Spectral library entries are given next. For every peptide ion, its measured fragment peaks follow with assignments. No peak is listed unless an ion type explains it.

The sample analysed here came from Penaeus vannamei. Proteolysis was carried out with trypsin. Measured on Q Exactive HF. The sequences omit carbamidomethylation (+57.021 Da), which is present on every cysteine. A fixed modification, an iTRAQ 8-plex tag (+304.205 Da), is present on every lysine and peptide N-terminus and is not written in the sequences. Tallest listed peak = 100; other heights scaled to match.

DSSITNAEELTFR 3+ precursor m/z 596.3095
102.055	13	imm. E
158.094	14	y(1)-NH3
175.119	37	y(1)
197.128	11	int. IT-H2O
201.087	11	int. AE
215.139	10	int. IT
216.098	20	int. TN
305.161	10	y(2)-NH3
322.188	22	y(2)
406.207	8	y(3)-NH3
420.238	43	b(1)
423.236	34	y(3)
489.257	12	b(2)-H2O
507.270	21	b(2)
536.320	47	y(4)
576.291	70	b(3)-H2O
594.302	100	b(3)
647.350	9	y(5)-H2O
665.363	62	y(5)
679.391	11	a(4)
689.374	16	b(4)-H2O
707.386	39	b(4)
776.393	10	y(6)-H2O
790.425	21	b(5)-H2O
794.404	58	y(6)
808.432	13	b(5)
865.443	35	y(7)
922.480	11	b(6)
962.458	12	y(8)-NH3
979.487	32	y(8)
1063.508	12	y(9)-NH3
1080.537	24	y(9)
ID confidence: very strong

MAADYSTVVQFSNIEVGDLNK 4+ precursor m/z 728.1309
136.076	100	imm. Y
305.209	9	cleaved tag
451.315	22	y(1)
507.288	5	b(2)
565.357	18	y(2)
578.326	5	b(3)
678.445	5	y(3)
693.352	19	b(4)
793.468	4	y(4)
850.492	11	y(5)
856.412	7	b(5)
949.565	5	y(6)
1026.482	10	b(7)-H2O
1044.493	6	b(7)
ID confidence: very strong

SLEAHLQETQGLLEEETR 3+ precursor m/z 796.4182
110.071	100	imm. H
158.092	3	y(1)-NH3
175.119	13	y(1)
181.108	5	int. AH-CO
209.103	7	int. AH
223.155	4	int. HL-CO
242.150	7	int. LQ
251.150	5	int. HL
258.107	4	int. QE
276.166	25	y(2)
322.186	3	int. AHL
392.243	11	b(1)
405.209	8	y(3)
421.736	79	b(5)++
478.277	21	b(6)++
505.327	9	b(2)
534.251	13	y(4)
542.306	27	b(7)++
606.378	4	a(3)
606.828	20	b(8)++
634.368	41	b(3)
648.346	13	b(9)-H2O++
657.354	7	b(9)++
663.293	12	y(5)
677.409	7	a(4)
705.406	83	b(4)
721.378	6	b(10)++
749.893	15	b(11)++
776.377	20	y(6)
790.411	4	prec-H2O+++
790.743	8	prec-NH3+++
814.472	10	a(5)
841.920	4	y(14)++
842.463	23	b(5)
889.460	7	y(7)
946.483	37	y(8)
955.549	8	b(6)
1057.516	10	y(9)-NH3
1074.541	15	y(9)
1175.589	25	y(10)
1287.613	6	y(11)-NH3
1304.631	21	y(11)
1414.669	3	y(12)-H2O
1415.664	9	y(12)-NH3
1432.691	18	y(12)
1545.785	8	y(13)
ID confidence: very strong